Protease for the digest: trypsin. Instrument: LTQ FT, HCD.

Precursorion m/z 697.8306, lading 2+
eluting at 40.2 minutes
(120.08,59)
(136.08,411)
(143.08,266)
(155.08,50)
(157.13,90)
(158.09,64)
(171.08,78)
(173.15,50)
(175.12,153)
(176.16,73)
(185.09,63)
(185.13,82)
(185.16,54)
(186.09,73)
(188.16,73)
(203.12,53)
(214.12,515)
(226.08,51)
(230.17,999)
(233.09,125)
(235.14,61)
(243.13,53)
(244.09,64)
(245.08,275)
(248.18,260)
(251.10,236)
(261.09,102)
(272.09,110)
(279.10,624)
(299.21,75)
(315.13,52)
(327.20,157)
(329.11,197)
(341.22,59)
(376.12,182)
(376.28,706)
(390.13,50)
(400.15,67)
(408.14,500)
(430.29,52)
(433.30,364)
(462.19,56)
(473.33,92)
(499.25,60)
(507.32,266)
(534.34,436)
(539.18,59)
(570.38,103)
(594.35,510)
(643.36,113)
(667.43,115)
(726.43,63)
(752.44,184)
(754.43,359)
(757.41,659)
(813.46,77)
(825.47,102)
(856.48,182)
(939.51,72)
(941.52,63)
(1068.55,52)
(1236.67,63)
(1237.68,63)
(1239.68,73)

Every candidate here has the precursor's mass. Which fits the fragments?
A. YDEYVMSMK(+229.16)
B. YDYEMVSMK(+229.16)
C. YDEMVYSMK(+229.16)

Answer: C
Matched ions (b and y): 5 for A, 4 for B and 8 for C.

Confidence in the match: near certain
Assignments: 136.08 is immonium Y, 230.17 is whole tag, 251.10 is a2, 261.09 is b2-H2O, 279.10 is b2, 376.12 is internal-DEM, 376.28 is y1, 390.13 is b3-H2O, 408.14 is b3, 507.32 is y2, 539.18 is b4, 594.35 is y3, 757.41 is y4, 856.48 is y5